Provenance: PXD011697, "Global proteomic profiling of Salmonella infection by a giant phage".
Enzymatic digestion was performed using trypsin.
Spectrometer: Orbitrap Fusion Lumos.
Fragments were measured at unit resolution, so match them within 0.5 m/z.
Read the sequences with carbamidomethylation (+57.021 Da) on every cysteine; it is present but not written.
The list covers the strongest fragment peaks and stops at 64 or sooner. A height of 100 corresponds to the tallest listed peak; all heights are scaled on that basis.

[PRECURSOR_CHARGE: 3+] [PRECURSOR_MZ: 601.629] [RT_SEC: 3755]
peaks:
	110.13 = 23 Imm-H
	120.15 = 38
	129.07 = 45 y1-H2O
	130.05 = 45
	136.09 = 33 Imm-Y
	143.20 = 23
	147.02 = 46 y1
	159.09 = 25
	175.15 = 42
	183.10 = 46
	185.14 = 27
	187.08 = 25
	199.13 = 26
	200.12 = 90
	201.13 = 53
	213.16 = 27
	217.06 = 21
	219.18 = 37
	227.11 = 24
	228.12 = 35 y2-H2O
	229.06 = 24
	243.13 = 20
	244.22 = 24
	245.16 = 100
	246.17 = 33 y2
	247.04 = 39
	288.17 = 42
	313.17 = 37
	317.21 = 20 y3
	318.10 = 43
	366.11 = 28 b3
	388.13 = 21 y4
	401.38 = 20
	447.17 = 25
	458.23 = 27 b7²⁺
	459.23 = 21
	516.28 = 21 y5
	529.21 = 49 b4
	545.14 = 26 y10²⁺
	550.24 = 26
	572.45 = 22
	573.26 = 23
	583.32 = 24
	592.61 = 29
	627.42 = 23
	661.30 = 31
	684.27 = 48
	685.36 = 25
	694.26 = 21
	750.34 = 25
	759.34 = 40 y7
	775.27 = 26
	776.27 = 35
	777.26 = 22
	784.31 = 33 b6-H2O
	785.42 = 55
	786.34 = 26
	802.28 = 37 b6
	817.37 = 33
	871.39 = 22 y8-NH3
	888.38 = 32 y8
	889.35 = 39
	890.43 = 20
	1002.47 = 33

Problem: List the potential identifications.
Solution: DLHYWSLENEQAAVK
Confidence: 99%
Not ruled out: none

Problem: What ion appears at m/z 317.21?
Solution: What appears at m/z 317.21 is y3, namely the last 3 residues (AVK), charge 1+.

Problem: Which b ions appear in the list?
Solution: b3, b4, b6 and b7.

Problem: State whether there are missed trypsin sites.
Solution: None were missed.